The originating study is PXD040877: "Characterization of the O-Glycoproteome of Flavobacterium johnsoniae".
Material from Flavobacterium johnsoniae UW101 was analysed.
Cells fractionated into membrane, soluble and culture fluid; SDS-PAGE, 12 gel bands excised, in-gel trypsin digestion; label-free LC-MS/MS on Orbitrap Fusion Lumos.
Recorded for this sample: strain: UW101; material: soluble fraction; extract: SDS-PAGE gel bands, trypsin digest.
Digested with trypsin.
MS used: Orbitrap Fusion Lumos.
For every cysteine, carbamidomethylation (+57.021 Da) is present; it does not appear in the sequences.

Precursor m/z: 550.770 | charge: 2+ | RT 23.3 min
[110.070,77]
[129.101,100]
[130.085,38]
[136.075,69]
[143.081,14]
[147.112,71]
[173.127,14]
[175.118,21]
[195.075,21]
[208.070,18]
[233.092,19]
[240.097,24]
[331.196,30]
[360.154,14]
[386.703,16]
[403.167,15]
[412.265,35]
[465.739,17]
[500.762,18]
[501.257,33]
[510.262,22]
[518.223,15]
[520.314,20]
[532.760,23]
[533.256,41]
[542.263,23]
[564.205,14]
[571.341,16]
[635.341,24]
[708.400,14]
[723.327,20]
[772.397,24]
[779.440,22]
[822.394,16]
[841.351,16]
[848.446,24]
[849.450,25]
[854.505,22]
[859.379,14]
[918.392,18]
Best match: [Acetyl]-QSAHDLM[Oxidation]IK
Est. probability: 0.85
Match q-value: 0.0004 | Protein's organism: Flavobacterium johnsoniae | Stretches of unproven order: S2-A3, L6-M7
What each peak is:
- 110.070: H immonium
- 129.101: y1-H2O
- 130.085: y1-NH3
- 143.081: a1
- 147.112: y1
- 240.097: b2-H2O
- 386.703: y6++
- 465.739: y8++
- 520.314: y4
- 542.263: prec-NH3++
- 564.205: b5-NH3
- 571.341: y5-CH4SO
- 635.341: y5
- 708.400: y6-CH4SO
- 772.397: y6
- 779.440: y7-CH4SO
- 841.351: b7